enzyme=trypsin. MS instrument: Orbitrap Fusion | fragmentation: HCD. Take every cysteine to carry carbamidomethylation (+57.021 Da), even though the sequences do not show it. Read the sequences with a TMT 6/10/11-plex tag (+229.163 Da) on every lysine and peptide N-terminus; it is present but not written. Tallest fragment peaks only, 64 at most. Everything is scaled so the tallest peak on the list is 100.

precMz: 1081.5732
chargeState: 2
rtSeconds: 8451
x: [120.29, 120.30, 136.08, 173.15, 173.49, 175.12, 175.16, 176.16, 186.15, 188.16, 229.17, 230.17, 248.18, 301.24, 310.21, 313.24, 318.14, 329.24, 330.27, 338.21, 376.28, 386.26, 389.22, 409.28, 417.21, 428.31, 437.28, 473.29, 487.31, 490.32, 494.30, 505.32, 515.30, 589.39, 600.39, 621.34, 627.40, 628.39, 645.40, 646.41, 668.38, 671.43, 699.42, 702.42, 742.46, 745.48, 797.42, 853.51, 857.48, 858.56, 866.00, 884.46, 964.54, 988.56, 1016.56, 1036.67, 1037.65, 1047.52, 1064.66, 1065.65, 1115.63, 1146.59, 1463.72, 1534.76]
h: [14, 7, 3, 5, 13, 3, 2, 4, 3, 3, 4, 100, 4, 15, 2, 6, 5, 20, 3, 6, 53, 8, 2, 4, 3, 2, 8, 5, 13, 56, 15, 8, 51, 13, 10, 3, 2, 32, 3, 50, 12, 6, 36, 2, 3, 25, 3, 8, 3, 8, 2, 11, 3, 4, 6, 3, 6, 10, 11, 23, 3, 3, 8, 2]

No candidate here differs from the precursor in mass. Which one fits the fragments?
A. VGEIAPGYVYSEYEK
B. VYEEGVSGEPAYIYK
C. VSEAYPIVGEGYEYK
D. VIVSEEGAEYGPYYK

Answer: A
Matched fragment ions of the b and y series: 16 for A, 3 for B, 3 for C and 2 for D.

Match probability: 0.99
Peaks accounted for: {"cleaved tag": 230.17, "y1": 376.28, "b3": 515.30, "b5": 699.42, "b4": 628.39, "b1": 329.24, "a1": 301.24, "a3": 487.31, "y3": 668.38, "y5": 884.46, "y6": 1047.52, "a4": 600.39, "y10": 1463.72, "b2": 386.26, "y2": 505.32, "a5": 671.43, "b8": 1016.56, "internal PGY": 318.14, "a8": 988.56, "b9": 1115.63, "y4": 797.42, "internal PGYV": 417.21, "y7": 1146.59, "Y immonium": 136.08, "y11": 1534.76}